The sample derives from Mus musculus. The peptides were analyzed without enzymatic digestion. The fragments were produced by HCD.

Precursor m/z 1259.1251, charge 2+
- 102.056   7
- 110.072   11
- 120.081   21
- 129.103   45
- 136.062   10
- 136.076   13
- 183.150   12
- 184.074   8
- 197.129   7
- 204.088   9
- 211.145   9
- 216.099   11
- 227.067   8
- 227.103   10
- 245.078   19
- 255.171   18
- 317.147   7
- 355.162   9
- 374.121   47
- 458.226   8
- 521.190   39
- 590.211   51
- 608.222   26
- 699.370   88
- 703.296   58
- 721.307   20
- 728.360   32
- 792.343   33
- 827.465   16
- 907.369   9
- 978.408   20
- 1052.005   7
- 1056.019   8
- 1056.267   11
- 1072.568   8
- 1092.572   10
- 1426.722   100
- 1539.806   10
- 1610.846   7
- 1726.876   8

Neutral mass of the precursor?
M = (m/z − 1.00728) × 2 = 2516.236 Da.

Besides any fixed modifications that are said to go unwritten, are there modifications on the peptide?
Yes. On the peptide: acetylation on the N-terminus.

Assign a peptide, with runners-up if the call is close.
[+42.0106]-SDEFSLADALPEQSSAKPPAVTNT
Conf.: probable

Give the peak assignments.
102.056 = a1; 120.081 = imm. F; 183.150 = LP-CO internal; 211.145 = LP internal; 216.099 = y2-H2O; 227.067 = b2-H2O; 227.103 = PE internal; 245.078 = b2; 317.147 = y3-H2O; 355.162 = PEQ internal; 374.121 = b3; 521.190 = b4; 590.211 = b5-H2O; 608.222 = b5; 699.370 = y7; 703.296 = b6-H2O; 721.307 = b6; 792.343 = b7; 827.465 = y8; 907.369 = b8; 978.408 = b9; 1072.568 = y11; 1426.722 = y14; 1539.806 = y15; 1610.846 = y16

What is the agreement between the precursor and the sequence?
Computed m/z 1259.1032, giving +17.4 ppm error.

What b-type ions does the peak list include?
b2, b3, b4, b5, b6, b7, b8 and b9.

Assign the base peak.
The peak at m/z 1426.722 belongs to y14, i.e. the last 14 residues (PEQSSAKPPAVTNT), charge 1+.

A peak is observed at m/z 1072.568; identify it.
Assignment for m/z 1072.568: y11, i.e. the last 11 residues (SSAKPPAVTNT), charge 1+.